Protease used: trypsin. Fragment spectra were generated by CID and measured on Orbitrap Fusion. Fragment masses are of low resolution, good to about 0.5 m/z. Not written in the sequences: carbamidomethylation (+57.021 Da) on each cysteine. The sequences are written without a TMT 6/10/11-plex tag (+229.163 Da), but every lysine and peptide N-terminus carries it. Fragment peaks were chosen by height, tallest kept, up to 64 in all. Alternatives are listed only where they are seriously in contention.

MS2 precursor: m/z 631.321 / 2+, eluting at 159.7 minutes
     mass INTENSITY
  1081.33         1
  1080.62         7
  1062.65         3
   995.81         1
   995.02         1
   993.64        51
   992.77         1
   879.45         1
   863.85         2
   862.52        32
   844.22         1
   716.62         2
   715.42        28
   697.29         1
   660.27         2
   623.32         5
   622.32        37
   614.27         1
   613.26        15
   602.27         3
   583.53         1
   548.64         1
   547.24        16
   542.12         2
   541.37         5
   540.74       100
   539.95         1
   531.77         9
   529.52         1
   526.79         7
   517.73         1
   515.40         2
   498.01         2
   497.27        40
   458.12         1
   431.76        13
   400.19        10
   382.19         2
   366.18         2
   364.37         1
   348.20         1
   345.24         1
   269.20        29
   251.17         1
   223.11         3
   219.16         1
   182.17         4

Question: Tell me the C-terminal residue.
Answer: Y, tyrosine.

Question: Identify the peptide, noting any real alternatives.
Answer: DLGSIFMSY (0.99)

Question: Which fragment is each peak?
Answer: 993.64 is b7, 497.27 is b3-H2O, 622.32 is parent-H2O++, 862.52 is b6, 269.20 is y2, 715.42 is b5, 547.24 is y4, 400.19 is y3, 1080.62 is b8, 182.17 is y1, 1062.65 is b8-H2O, 602.27 is b4

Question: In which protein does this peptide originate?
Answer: pyruvate dehydrogenase (NADP(+)) (B0F472), residues 1032 to 1040; number of other genes with the same peptide: 1.

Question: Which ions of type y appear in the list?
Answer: y1, y2, y3 and y4.

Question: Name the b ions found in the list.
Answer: b4, b5, b6, b7 and b8.